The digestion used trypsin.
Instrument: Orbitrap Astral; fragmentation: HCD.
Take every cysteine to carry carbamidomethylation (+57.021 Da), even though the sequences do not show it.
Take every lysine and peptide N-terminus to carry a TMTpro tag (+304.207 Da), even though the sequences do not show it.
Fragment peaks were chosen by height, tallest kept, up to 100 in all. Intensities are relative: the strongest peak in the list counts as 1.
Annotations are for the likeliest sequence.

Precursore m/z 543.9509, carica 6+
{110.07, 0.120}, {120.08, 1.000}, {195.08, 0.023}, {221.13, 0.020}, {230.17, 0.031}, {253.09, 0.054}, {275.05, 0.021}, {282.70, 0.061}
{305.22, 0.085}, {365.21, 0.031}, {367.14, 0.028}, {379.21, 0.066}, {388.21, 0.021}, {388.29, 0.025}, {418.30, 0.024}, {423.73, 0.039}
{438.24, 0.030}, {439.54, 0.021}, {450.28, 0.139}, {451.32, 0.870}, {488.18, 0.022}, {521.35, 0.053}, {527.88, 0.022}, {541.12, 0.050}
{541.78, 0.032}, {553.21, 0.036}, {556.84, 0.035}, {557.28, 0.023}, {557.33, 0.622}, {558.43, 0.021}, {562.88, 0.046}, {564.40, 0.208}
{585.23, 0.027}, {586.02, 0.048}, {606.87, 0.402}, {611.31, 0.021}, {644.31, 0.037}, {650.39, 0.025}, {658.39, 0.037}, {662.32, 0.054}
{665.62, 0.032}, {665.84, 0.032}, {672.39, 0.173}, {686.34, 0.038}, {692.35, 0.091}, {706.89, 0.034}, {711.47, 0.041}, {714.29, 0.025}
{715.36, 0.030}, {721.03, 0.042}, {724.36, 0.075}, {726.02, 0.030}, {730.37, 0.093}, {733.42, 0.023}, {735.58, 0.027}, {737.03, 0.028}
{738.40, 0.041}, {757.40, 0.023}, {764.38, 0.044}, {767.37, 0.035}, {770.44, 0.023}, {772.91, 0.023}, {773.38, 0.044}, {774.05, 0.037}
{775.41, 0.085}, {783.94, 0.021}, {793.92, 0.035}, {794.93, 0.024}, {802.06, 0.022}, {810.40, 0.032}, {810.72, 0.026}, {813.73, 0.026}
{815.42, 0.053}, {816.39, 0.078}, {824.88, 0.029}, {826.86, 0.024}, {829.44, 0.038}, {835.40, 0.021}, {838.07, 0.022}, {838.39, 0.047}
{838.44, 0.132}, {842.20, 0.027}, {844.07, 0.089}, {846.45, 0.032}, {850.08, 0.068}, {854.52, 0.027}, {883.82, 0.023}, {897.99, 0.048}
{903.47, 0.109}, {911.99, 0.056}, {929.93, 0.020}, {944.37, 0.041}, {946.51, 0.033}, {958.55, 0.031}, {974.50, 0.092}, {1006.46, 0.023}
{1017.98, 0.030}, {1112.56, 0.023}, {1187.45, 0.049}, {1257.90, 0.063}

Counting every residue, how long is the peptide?
22 amino acid residues.

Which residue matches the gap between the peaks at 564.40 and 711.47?
The distance between the peaks is 147.07, which fits the residue mass of phenylalanine (F), 147.07.

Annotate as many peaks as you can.
y1 at 451.32, y2 at 564.40, y2 2+ at 282.70, y3 at 711.47, b1 at 418.30, b5 2+ at 450.28, b7 2+ at 557.33, b8 2+ at 606.87, b9 2+ at 672.39, b12 2+ at 838.44, b13 2+ at 911.99, b15 3+ at 692.35, b16 3+ at 730.37, b17 3+ at 773.38, b18 3+ at 816.39, b19 3+ at 850.08, b11-H2O 2+ at 793.92, b12-H2O 2+ at 829.44, b13-NH3 2+ at 903.47, parent-NH3 6+ at 541.12, parent 4+ at 815.42, internal HD at 253.09, internal HDN at 367.14, immonium H at 110.07, immonium F at 120.08, cleaved tag at 305.22

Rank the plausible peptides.
LVRPEVDVMCTAFHDNEETFLK
Confidence in the match: 99%
Other contenders: none in contention

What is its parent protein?
Albumin (ALB, P02768), residues 139 to 160.

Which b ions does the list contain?
b1, b5, b7, b8, b9, b12, b13, b15, b16, b17, b18 and b19.

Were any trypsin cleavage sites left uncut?
There are none.